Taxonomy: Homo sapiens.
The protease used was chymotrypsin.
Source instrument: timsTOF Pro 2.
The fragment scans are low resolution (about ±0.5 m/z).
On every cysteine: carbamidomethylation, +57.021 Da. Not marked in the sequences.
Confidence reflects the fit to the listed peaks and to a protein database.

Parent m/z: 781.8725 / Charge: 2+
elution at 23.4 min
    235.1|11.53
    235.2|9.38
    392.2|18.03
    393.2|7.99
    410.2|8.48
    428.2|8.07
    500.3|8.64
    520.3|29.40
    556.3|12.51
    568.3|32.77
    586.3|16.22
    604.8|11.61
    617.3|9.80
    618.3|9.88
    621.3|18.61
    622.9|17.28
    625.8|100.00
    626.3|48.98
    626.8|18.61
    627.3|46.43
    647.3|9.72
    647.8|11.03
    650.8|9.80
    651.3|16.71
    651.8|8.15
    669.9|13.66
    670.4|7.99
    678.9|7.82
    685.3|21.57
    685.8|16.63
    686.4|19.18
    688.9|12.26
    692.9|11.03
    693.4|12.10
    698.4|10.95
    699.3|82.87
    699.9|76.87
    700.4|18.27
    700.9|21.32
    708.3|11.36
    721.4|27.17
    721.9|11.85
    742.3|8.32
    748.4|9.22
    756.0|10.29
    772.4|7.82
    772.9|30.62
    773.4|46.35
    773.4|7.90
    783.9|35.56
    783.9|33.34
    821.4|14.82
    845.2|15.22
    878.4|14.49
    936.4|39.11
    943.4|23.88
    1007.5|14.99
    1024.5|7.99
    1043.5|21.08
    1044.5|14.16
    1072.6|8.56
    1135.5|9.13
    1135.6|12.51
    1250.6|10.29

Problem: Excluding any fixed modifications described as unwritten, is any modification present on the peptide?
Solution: No, none.

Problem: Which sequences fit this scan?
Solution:
* YVEKTAEDAKDFF (confident)

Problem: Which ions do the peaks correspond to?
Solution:
a2	235.1
b3	392.2
y3-H2O	410.2
y3	428.2
b4	520.3
y4	556.3
b10^2+	568.3
y10^2+	586.3
b5	621.3
b11^2+	625.8
y5	627.3
y11^2+	650.8
b12^2+	699.3
y6	742.3
parent-H2O^2+	772.9
b7	821.4
b8	936.4
b9	1007.5
y9	1043.5
y9 iso1	1044.5
b10	1135.6
b11	1250.6

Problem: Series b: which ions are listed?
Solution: b3, b4, b5, b7, b8, b9, b10, b11 and b12.